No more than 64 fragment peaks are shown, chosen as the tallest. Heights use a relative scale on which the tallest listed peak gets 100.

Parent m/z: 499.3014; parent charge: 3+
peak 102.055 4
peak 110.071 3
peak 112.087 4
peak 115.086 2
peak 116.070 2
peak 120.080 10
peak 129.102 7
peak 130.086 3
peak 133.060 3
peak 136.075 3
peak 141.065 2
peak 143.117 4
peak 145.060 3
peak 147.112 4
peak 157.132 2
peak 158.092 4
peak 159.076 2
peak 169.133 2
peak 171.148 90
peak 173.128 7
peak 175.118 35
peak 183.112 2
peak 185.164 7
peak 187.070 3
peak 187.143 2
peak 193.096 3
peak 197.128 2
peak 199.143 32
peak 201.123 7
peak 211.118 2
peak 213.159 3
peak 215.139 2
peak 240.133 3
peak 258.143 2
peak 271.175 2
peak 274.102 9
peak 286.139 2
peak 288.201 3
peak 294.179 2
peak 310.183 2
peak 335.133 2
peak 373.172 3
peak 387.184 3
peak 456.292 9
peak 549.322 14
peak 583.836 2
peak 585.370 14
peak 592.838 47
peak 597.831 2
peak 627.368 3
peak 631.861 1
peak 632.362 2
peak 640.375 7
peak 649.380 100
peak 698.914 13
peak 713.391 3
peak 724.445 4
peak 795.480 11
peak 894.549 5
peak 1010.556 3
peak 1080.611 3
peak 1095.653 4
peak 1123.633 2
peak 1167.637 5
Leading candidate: VVLSGEVARPVTLR [0.99]
PTMs: none
Molecular formula: C66H118N20O19
Calculated monoisotopic mass: 1494.8882 Da
Explained intensity: 86%
Backbone bonds with an ion: 8 of 13
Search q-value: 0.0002
What each peak is:
peak 102.055 4 "Imm-E"
peak 110.071 3 "?"
peak 112.087 4 "Imm-R-NH3"
peak 115.086 2 "?"
peak 116.070 2 "?"
peak 120.080 10 "?"
peak 129.102 7 "?"
peak 130.086 3 "?"
peak 133.060 3 "?"
peak 136.075 3 "?"
peak 141.065 2 "?"
peak 143.117 4 "?"
peak 145.060 3 "int(SG)"
peak 147.112 4 "?"
peak 157.132 2 "?"
peak 158.092 4 "y1-NH3"
peak 159.076 2 "int(GE-CO)"
peak 169.133 2 "int(PV-CO)"
peak 171.148 90 "a2"
peak 173.128 7 "int(LS-CO)"
peak 175.118 35 "y1"
peak 183.112 2 "int(LS-H2O)"
peak 185.164 7 "int(VL-CO)"
peak 187.070 3 "int(GE)"
peak 187.143 2 "int(TL-CO)"
peak 193.096 3 "?"
peak 197.128 2 "int(PV)"
peak 199.143 32 "b2"
peak 201.123 7 "int(LS)"
peak 211.118 2 "?"
peak 213.159 3 "int(VL)"
peak 215.139 2 "int(TL)"
peak 240.133 3 "int(LSG-H2O)"
peak 258.143 2 "int(LSG)"
peak 271.175 2 "y2-NH3"
peak 274.102 9 "int(SGE)"
peak 286.139 2 "int(GEV)"
peak 288.201 3 "y2"
peak 294.179 2 "?"
peak 310.183 2 "?"
peak 335.133 2 "?"
peak 373.172 3 "int(SGEV)"
peak 387.184 3 "int(LSGE)"
peak 456.292 9 "y8++"
peak 549.322 14 "y10++"
peak 583.836 2 "y11-H2O++"
peak 585.370 14 "y5"
peak 592.838 47 "y11++"
peak 597.831 2 "?"
peak 627.368 3 "?"
peak 631.861 1 "?"
peak 632.362 2 "?"
peak 640.375 7 "y12-H2O++"
peak 649.380 100 "y12++"
peak 698.914 13 "y13++"
peak 713.391 3 "?"
peak 724.445 4 "y6-NH3"
peak 795.480 11 "y7-NH3"
peak 894.549 5 "y8-NH3"
peak 1010.556 3 "?"
peak 1080.611 3 "y10-NH3"
peak 1095.653 4 "?"
peak 1123.633 2 "?"
peak 1167.637 5 "y11-NH3"

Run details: Enzyme: trypsin. Instrument used: Q Exactive HF. Fragmentation used: HCD.